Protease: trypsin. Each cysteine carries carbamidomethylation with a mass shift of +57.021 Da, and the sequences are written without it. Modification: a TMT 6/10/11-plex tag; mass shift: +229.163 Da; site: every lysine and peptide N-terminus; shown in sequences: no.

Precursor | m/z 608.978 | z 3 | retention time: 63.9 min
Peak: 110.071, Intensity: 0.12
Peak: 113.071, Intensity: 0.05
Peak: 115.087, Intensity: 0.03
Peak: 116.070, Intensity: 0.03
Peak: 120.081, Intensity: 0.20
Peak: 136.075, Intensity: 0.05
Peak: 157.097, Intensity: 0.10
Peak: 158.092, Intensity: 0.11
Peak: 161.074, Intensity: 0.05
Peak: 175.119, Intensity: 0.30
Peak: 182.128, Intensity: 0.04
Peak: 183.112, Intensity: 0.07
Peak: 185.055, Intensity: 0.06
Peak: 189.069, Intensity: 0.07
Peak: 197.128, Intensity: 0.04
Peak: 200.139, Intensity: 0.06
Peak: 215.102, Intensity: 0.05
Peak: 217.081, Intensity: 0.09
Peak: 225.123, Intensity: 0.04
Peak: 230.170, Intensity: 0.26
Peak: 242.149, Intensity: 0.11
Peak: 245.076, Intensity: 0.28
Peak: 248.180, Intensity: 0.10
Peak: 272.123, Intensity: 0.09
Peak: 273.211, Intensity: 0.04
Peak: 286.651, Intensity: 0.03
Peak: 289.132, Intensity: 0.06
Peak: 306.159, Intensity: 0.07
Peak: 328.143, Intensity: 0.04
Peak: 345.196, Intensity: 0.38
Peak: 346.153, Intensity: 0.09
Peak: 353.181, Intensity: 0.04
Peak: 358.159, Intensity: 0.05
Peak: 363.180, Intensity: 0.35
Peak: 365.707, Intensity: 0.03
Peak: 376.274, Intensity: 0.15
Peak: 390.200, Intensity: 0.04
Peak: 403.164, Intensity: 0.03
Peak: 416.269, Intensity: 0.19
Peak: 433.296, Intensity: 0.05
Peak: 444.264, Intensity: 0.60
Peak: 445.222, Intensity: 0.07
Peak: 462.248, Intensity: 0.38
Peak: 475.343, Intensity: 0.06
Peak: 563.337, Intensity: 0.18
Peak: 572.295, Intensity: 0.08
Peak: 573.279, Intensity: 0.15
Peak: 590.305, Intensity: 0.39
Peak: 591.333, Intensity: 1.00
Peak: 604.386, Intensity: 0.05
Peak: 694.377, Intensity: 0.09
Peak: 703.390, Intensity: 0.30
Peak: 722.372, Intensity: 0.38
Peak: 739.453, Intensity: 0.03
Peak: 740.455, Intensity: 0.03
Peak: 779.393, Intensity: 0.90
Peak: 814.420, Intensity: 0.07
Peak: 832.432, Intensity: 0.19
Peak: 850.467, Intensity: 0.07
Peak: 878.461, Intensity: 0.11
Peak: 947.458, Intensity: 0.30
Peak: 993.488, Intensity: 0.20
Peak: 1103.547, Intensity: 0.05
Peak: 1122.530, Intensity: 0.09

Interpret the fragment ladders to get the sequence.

With m/z 608.978 and charge 3+, the precursor has a neutral mass of 1823.912 Da.

The y-ion series, read from the C-terminus, with a start of 19.018 (water plus a proton):
y1 175.119: +156.101 = R
y2 306.159: +131.040 = M
y3 363.180: +57.021 = G
y4 462.248: +99.068 = V
y5 590.305: +128.057 = Q
y6 703.390: +113.085 = L/I
y7 832.432: +129.042 = E
y8 947.458: +115.026 = D
y 1103.547: +156.089 = a gap that fits R, or G + V (order open)
From the last y ion up to MH+: 721.37 = residues left unassigned

b series from the N-terminal end, starting value H+ (1.007):
b1 345.196: +344.189 = D with the terminal +229.16
b2 444.264: +99.068 = V
b3 591.333: +147.069 = F
b4 722.372: +131.039 = M
b5 779.393: +57.021 = G
b6 878.461: +99.068 = V
b7 993.488: +115.027 = D
b8 1122.530: +129.042 = E

The matching sequence is DVFMGVDELQVGMR, which has a calculated mass of 1823.911 Da. Caveat: nothing in these steps tells L from I.

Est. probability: 99%
What each peak is: 120.081 [immonium F]; 157.097 [internal GV]; 158.092 [y1-NH3]; 161.074 [internal MG-CO]; 175.119 [y1]; 189.069 [internal MG]; 215.102 [internal VD]; 217.081 [internal DE-CO]; 230.170 [intact tag]; 242.149 [internal LQ]; 245.076 [internal DE]; 272.123 [internal GVD]; 289.132 [y2-NH3]; 306.159 [y2]; 345.196 [b1]; 346.153 [y3-NH3]; 358.159 [internal DEL]; 363.180 [y3]; 403.164 [internal MGVD]; 416.269 [a2]; 444.264 [b2]; 445.222 [y4-NH3]; 462.248 [y4]; 563.337 [a3]; 573.279 [y5-NH3]; 590.305 [y5]; 591.333 [b3]; 694.377 [a4]; 703.390 [y6]; 722.372 [b4]; 779.393 [b5]; 814.420 [y7-H2O]; 832.432 [y7]; 850.467 [a6]; 878.461 [b6]; 947.458 [y8]; 993.488 [b7]; 1103.547 [y10]; 1122.530 [b8]